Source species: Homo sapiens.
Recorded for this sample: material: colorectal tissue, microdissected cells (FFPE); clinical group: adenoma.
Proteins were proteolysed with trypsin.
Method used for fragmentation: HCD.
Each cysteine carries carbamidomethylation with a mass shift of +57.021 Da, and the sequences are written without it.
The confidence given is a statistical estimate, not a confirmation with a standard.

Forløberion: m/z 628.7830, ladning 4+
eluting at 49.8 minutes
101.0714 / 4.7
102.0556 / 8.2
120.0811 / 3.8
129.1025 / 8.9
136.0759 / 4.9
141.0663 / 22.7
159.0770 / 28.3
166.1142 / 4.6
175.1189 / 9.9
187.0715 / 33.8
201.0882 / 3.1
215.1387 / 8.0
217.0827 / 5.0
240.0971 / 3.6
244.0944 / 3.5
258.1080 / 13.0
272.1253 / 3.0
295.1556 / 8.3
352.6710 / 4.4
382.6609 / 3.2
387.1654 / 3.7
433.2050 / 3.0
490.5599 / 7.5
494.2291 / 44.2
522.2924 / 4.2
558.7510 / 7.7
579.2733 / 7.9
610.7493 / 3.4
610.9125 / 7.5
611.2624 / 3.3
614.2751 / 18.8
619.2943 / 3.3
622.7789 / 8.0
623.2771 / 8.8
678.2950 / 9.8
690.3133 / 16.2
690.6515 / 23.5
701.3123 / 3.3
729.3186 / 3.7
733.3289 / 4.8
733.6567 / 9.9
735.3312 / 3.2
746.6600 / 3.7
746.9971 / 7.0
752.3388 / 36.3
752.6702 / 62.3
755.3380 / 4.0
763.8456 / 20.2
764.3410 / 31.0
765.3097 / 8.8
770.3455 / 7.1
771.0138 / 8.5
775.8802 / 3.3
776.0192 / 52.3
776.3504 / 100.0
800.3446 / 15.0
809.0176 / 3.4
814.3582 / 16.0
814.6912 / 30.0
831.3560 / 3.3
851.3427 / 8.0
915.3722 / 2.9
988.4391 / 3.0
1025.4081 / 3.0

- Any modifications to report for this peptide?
  No, none.

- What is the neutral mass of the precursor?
  (m/z − 1.00728) × 4 = 2511.103 Da.

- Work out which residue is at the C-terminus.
  R = arginine.

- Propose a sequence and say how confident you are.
  #1 ADAGEDRVGDGPQQEPGEDEERR (prob. 99%)

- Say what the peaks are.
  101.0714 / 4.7 [Imm-Q]
102.0556 / 8.2 [Imm-E]
120.0811 / 3.8 [?]
129.1025 / 8.9 [?]
136.0759 / 4.9 [?]
141.0663 / 22.7 [?]
159.0770 / 28.3 [a2]
166.1142 / 4.6 [y2 2+]
175.1189 / 9.9 [y1]
187.0715 / 33.8 [b2]
201.0882 / 3.1 [?]
215.1387 / 8.0 [?]
217.0827 / 5.0 [?]
240.0971 / 3.6 [b3-H2O]
244.0944 / 3.5 [int. DAG]
258.1080 / 13.0 [b3]
272.1253 / 3.0 [int. VGD]
295.1556 / 8.3 [y4 2+]
352.6710 / 4.4 [y5 2+]
382.6609 / 3.2 [?]
387.1654 / 3.7 [?]
433.2050 / 3.0 [?]
490.5599 / 7.5 [y12 3+]
494.2291 / 44.2 [y8 2+]
522.2924 / 4.2 [?]
558.7510 / 7.7 [y9 2+]
579.2733 / 7.9 [?]
610.7493 / 3.4 [?]
610.9125 / 7.5 [?]
611.2624 / 3.3 [?]
614.2751 / 18.8 [?]
619.2943 / 3.3 [?]
622.7789 / 8.0 [y10 2+]
623.2771 / 8.8 [y10 2+ M+1]
678.2950 / 9.8 [y11-NH3 2+]
690.3133 / 16.2 [y18 3+]
690.6515 / 23.5 [y18 3+ M+1]
701.3123 / 3.3 [?]
729.3186 / 3.7 [?]
733.3289 / 4.8 [y19 3+]
733.6567 / 9.9 [y19 3+ M+1]
735.3312 / 3.2 [y12 2+]
746.6600 / 3.7 [?]
746.9971 / 7.0 [?]
752.3388 / 36.3 [y20 3+]
752.6702 / 62.3 [y20 3+ M+1]
755.3380 / 4.0 [y13-NH3 2+]
763.8456 / 20.2 [y13 2+]
764.3410 / 31.0 [y13 2+ M+1]
765.3097 / 8.8 [?]
770.3455 / 7.1 [?]
771.0138 / 8.5 [?]
775.8802 / 3.3 [?]
776.0192 / 52.3 [y21 3+]
776.3504 / 100.0 [y21 3+ M+1]
800.3446 / 15.0 [?]
809.0176 / 3.4 [?]
814.3582 / 16.0 [b8]
814.6912 / 30.0 [?]
831.3560 / 3.3 [b17-H2O 2+]
851.3427 / 8.0 [?]
915.3722 / 2.9 [?]
988.4391 / 3.0 [?]
1025.4081 / 3.0 [?]

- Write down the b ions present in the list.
  b2, b3 and b8.

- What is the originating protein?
  Chloride intracellular channel protein 6 (CLIC6, Q96NY7), residues 352 to 374.

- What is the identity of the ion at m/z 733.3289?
  Identity of m/z 733.3289: y19 3+ - the last 19 residues (EDRVGDGPQQEPGEDEERR), charge 3+.